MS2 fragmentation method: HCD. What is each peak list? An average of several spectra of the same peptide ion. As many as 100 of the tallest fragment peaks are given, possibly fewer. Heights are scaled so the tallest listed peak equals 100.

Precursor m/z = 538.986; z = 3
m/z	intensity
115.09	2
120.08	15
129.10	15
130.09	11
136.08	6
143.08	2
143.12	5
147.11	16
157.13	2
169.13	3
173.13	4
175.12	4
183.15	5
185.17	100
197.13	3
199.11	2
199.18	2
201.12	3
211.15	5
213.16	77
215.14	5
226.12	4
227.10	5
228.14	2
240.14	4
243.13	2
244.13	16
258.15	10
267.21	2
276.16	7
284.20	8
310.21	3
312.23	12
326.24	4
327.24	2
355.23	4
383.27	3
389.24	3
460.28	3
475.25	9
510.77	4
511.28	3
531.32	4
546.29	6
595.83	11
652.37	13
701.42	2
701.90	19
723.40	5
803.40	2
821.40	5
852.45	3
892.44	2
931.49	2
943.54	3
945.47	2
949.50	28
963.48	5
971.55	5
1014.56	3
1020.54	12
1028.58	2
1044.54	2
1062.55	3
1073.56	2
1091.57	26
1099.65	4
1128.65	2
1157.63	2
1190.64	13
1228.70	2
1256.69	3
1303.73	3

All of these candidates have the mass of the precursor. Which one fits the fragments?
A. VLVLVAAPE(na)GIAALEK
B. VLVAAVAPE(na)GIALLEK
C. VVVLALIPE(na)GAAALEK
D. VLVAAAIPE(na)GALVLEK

VLVLVAAPE(na)GIAALEK, labeled A. Compare the matched b and y ions: 21 for A, 10 for B, 7 for C and 11 for D.

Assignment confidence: confident, 99%
Ions assigned:
185.17,a2+
213.16,b2+
949.50,y9+
1091.57,y11+
701.90,y14++
147.11,y1+
129.10,y1-H2O+
652.37,y13++
1190.64,y12+
1020.54,y10+
312.23,b3+
595.83,y12++
130.09,y1-NH3+
258.15,y2-H2O+
475.25,y9++
284.20,internal LVA
276.16,y2+
546.29,y11++
215.14,internal LE-CO
971.55,b10+
510.77,y10++
531.32,y5+
326.24,internal LVL
240.14,internal AAP
355.23,internal LVAA
389.24,y3+
1303.73,y13+
511.28,y10++ isotope
852.45,y8+
460.28,y4+
383.27,internal VLVA
931.49,y9-H2O+
115.09,internal AA-CO
701.42,y7+
143.08,internal AA
1073.56,y11-H2O+
243.13,internal LE
327.24,internal LVL isotope